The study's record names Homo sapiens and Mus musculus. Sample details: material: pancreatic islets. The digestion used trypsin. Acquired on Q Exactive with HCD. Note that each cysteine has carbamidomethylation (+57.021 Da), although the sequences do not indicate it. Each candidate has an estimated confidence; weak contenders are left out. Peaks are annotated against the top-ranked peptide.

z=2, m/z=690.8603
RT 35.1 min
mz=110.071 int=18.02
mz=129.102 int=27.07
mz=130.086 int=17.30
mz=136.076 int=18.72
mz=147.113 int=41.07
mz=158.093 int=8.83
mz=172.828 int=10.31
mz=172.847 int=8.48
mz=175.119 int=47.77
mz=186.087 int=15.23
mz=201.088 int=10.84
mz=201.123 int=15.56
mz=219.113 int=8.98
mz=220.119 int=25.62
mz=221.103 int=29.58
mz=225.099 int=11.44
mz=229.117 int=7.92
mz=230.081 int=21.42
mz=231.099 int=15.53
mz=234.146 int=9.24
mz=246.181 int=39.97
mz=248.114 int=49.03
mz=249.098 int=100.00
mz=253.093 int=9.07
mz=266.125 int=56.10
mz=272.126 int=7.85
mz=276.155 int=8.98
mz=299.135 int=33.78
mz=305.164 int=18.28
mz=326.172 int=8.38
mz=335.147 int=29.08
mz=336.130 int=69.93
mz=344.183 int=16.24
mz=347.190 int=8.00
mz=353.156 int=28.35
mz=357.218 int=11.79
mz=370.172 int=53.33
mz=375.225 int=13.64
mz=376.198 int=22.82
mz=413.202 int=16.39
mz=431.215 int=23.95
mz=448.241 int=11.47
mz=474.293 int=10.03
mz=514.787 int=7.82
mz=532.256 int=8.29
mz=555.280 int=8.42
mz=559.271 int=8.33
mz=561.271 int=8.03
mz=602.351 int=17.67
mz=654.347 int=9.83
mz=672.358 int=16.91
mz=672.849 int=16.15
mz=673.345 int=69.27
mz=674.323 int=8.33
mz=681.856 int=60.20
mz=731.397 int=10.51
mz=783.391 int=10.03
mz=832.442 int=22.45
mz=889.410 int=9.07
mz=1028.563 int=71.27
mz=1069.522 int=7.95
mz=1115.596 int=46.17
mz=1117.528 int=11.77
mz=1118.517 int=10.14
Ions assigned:
mz,ion
147.113,y1 +K
246.181,y2 +V
375.225,y3 +E
474.293,y4 +V
602.351,y6 +GA
731.397,y7 +E
832.442,y8 +T
1028.563,y10 +PV
514.787,y10^2
1115.596,y11 +S
266.125,b2 +QH
353.156,b3 +S
129.102,y1-H2O
130.086,y1-NH3
357.218,y3-H2O
248.114,b2-H2O
249.098,b2-NH3
335.147,b3-H2O
336.130,b3-NH3
532.256,b5-NH3
889.410,b9-H2O
1117.528,b11-H2O
1118.517,b11-NH3
559.271,b11-H2O^2
681.856,p-H2O^2
201.123,internal-VT
225.099,internal-HS
229.117,internal-VE
231.099,internal-TE
555.280,internal-PVTEGA
110.071,Imm-H
Potential peptides:
1. QHSPVTEGAVEVK | 99%
Mods: none
Elemental formula: C59H97N17O21
Calculated monoisotopic mass: 1379.7045 Da
Precursor error: +1.1 ppm
Protein match: Lysyl oxidase homolog 4 (LOXL4, Q96JB6)
Residues: 170-182
Precursor neutral mass: 1379.706 Da